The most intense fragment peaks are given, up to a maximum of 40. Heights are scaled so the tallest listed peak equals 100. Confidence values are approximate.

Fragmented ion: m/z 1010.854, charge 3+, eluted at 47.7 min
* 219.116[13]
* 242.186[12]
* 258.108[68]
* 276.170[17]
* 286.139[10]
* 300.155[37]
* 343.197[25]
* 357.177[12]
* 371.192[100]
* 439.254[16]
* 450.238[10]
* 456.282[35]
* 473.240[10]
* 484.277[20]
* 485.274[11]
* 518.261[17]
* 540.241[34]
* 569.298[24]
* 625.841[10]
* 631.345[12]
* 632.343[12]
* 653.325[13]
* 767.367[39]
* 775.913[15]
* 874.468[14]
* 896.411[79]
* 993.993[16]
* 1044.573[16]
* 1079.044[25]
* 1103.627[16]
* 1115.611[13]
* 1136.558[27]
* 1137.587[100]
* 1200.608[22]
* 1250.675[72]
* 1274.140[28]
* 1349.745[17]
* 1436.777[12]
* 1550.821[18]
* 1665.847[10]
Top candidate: IGEAIFKDGIASYDNSVIKIENISYDR [0.99]
Chemical formula: C135H212N34O45
Calculated monoisotopic mass: 3029.5346 Da
Bonds covered: 18 of 26
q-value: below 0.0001
Protein match: Lipoprotein (VSAL_I2040, B6EHR3)
Position in protein: 27-53
Observed mass: 3029.540 Da
Order taken from the database: I1-E3, G9-I10, S12-Y13, K19-I20, S24-R27
Identified fragments:
- y4, 540.241
- y5, 653.325
- y6, 767.367
- y7, 896.411
- y9, 1137.587
- y9++, 569.298
- y10, 1250.675
- y10++, 625.841
- y11, 1349.745
- y12, 1436.777
- y13, 1550.821
- y13++, 775.913
- y14, 1665.847
- y17++, 993.993
- y19++, 1079.044
- y20++, 1136.558
- y21++, 1200.608
- y22++, 1274.140
- b3, 300.155
- b4, 371.192
- b5, 484.277
- b6, 631.345
- b8, 874.468
- b10, 1044.573
- b11, 1115.611
- a4, 343.197
- a5, 456.282
- IK internal, 242.186
- GEA internal, 258.108
- FK internal, 276.170
- DGI internal, 286.139
- IEN internal, 357.177
- KIEN internal, 485.274

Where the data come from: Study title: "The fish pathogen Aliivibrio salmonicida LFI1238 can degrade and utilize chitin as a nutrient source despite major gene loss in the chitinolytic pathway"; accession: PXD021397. The biological material was derived from Aliivibrio salmonicida LFI1238. Sample conditions: strain: LFI1238; medium: minimal medium with 1% beta-chitin as sole carbon source; time: mid-exponential phase. Protease used: trypsin. Recorded with HCD fragmentation (instrument: Q Exactive).